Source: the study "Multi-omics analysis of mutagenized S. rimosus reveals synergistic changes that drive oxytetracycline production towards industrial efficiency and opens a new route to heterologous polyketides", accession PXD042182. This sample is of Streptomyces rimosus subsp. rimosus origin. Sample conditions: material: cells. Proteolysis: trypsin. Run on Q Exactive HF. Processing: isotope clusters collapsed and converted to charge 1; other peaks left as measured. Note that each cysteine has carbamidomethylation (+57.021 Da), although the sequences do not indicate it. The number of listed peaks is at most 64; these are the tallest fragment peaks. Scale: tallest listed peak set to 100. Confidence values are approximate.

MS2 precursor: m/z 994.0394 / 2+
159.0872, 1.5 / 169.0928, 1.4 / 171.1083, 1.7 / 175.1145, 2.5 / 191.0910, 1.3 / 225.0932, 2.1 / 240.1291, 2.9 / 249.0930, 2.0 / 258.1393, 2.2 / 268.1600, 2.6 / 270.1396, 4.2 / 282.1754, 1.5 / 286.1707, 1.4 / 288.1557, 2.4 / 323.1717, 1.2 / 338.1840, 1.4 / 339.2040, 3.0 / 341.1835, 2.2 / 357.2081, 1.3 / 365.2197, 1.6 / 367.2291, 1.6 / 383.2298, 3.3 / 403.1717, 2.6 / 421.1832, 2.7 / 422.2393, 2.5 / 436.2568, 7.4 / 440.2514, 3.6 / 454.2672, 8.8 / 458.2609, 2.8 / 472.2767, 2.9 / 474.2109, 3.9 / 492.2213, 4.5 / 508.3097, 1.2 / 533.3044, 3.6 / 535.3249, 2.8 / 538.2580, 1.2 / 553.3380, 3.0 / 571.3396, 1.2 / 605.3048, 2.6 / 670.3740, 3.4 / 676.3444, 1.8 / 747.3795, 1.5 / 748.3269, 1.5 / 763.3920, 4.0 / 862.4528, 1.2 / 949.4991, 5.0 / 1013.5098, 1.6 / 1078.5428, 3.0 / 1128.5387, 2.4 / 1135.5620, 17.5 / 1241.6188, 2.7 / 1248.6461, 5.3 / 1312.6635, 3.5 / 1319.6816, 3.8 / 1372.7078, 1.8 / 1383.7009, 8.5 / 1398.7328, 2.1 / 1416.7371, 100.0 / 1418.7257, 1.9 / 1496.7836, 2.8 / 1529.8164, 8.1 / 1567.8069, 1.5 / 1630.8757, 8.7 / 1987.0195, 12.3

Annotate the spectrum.
1416.74 = y14 | 1135.56 = y11 | 1630.88 = y16 | 1529.82 = y15 | 1248.65 = y12 | 949.50 = y9 | 763.39 = y7 | 1319.68 = y13 | 440.25 = b5-H2O | 533.30 = y5 | 383.23 = internal-TLPA | 339.20 = b4-H2O | 553.34 = b6-H2O | 1078.54 = y10 | 458.26 = b5 | 288.16 = internal-SVT | 1398.73 = y14-H2O | 357.21 = b4 | 571.34 = b6 | 862.45 = y8

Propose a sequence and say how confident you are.
1) AVSVTLPALGESVTEGTVTR [99%]

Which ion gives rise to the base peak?
At m/z 1416.7371 the ion is y14, which denotes the last 14 residues (PALGESVTEGTVTR), charge 1+.